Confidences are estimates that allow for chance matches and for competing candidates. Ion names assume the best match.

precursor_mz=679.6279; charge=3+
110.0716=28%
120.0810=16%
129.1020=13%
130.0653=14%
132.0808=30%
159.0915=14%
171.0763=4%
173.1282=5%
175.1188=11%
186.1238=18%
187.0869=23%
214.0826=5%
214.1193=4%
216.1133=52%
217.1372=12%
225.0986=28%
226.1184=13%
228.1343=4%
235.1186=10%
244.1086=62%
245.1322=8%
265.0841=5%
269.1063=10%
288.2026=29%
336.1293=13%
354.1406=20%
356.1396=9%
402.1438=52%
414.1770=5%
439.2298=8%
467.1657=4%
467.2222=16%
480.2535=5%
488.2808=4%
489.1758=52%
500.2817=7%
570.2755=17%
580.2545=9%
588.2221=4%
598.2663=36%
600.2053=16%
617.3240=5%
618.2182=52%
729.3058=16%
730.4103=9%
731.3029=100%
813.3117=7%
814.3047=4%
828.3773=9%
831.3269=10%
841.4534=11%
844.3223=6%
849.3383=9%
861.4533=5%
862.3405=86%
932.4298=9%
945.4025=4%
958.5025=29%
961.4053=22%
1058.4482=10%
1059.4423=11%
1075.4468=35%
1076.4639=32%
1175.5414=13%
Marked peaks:
  265.0841 y2 +MD
  402.1438 y3 +H
  489.1758 y4 +S
  618.2182 y5 +E
  731.3029 y6 +L
  862.3405 y7 +M
  961.4053 y8 +V
  1075.4468 y9 +N
  244.1086 b2 +GW
  849.3383 b8
  1076.4639 b10 +LN
  1175.5414 b11 +V
  600.2053 y5-H2O
  844.3223 y7-H2O
  414.1770 b4-H2O
  831.3269 b8-H2O
  945.4025 b9-NH3
  1058.4482 b10-H2O
  1059.4423 b10-NH3
  216.1133 a2
  186.1238 internal NV-CO
  214.1193 internal NV
  217.1372 internal ML-CO
  225.0986 internal SH
  228.1343 internal LN
  245.1322 internal ML
  269.1063 internal HM
  336.1293 internal ESH-H2O
  354.1406 internal ESH
  356.1396 internal SHM
  467.2222 internal LESH
  110.0716 immonium H
  159.0915 immonium W
Sequences that fit: {"GWSTSENSLNVMLESHMD": "99%"}
Modified residues: none
Precursor error: +0.2 ppm
Intensity explained: 69%
Bonds covered: 10 of 17
Protein: Histone chaperone ASF1A (ASF1A, Q9Y294)
Location: 185-202
Observed mass: 2035.862 Da

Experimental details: The analysed material came from Homo sapiens. Fragmentation: HCD.